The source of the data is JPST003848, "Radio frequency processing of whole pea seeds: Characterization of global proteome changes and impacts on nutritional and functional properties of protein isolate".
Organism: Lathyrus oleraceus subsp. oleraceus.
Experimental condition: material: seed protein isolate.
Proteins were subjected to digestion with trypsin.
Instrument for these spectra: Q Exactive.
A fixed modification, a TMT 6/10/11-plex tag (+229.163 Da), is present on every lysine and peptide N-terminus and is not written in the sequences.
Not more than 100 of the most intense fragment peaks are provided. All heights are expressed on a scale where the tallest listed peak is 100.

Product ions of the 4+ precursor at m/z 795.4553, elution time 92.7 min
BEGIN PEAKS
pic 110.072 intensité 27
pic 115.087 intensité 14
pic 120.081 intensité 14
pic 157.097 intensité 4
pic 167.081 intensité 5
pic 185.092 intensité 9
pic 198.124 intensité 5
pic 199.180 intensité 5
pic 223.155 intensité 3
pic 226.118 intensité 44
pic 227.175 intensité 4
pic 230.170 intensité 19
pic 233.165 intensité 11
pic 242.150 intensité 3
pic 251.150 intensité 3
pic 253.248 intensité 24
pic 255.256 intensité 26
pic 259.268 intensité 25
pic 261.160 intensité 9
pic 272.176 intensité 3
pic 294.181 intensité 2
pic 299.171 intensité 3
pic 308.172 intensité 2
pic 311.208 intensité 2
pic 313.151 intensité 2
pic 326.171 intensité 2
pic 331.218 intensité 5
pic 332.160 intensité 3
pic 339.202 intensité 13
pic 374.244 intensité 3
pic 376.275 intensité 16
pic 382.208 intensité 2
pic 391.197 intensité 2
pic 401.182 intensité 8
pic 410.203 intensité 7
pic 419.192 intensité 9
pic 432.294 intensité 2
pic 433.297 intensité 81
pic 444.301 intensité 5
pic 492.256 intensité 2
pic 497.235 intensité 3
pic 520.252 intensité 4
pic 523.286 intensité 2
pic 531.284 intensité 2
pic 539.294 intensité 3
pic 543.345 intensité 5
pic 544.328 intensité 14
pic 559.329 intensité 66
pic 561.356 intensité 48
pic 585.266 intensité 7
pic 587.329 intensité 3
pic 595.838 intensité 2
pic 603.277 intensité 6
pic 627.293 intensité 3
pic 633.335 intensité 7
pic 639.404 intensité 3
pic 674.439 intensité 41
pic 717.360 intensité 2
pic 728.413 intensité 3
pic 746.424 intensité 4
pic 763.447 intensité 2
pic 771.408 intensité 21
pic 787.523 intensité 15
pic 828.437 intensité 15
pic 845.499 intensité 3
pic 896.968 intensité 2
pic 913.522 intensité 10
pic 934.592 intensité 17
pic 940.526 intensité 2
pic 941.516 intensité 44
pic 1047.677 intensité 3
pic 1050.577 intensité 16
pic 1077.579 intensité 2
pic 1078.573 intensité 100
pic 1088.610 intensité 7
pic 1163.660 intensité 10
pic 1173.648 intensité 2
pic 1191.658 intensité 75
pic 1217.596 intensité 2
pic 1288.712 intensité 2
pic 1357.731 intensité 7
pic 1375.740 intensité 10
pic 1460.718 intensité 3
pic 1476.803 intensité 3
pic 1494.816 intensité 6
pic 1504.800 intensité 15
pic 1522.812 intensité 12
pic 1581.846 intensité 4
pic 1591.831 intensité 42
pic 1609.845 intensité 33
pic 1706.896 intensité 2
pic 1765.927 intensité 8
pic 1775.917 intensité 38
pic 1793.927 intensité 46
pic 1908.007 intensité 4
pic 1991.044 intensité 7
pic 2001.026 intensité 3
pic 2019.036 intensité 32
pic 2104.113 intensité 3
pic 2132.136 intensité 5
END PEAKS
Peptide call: TIDPN(deam)GLHLPSFSPSPQLIFIIQGK - 98%
Modified residues: deamidation on N5 | Formula: C143[13C]8H238N32[15N]2O40 | Theoretical neutral mass: 3177.7844 Da | Matched intensity: 86% | Cleavages seen: 22 of 24 | Order not fixed by the main ion series: P4-N5, P16-Q17
Ion assignments: imm. H = 110.07; imm. F = 120.08; PS-28 internal = 157.10; PS-18 internal = 167.08; PS internal = 185.09; PQ-28 internal = 198.12; LI-28 internal = 199.18; LH-28 internal = 223.16; PQ internal = 226.12; LI internal = 227.18; intact tag = 230.17; IF-28 internal = 233.17; QL internal = 242.15; LH internal = 251.15; IF internal = 261.16; IQG internal = 299.17; GLH internal = 308.17; SPQ internal = 313.15; IDP internal = 326.17; b1 = 331.22; PSF internal = 332.16; PQL internal = 339.20; LIF internal = 374.24; y1 = 376.28; PSPQ internal = 410.20; PSFS internal = 419.19; y2 = 433.30; b2 = 444.30; PN(deam)GLH internal = 520.25; PSPQL internal = 523.29; y3-18 = 543.35; y3-17 = 544.33; b3 = 559.33; y3 = 561.36; b9-18^2 = 587.33; PSFSPS internal = 603.28; PN(deam)GLHL internal = 633.34; y4 = 674.44; b5 = 771.41; y5 = 787.52; b6 = 828.44; a7 = 913.52; y6 = 934.59; b7 = 941.52; y7 = 1047.68; a8 = 1050.58; b8 = 1078.57; a9 = 1163.66; b9-18 = 1173.65; b9 = 1191.66; b10 = 1288.71; b11-18 = 1357.73; b11 = 1375.74; a12 = 1494.82; b12-18 = 1504.80; b12 = 1522.81; a13 = 1581.85; b13-18 = 1591.83; b13 = 1609.85; b14 = 1706.90; a15 = 1765.93; b15-18 = 1775.92; b15 = 1793.93; a17 = 1991.04; b17-18 = 2001.03; b17 = 2019.04; b18 = 2132.14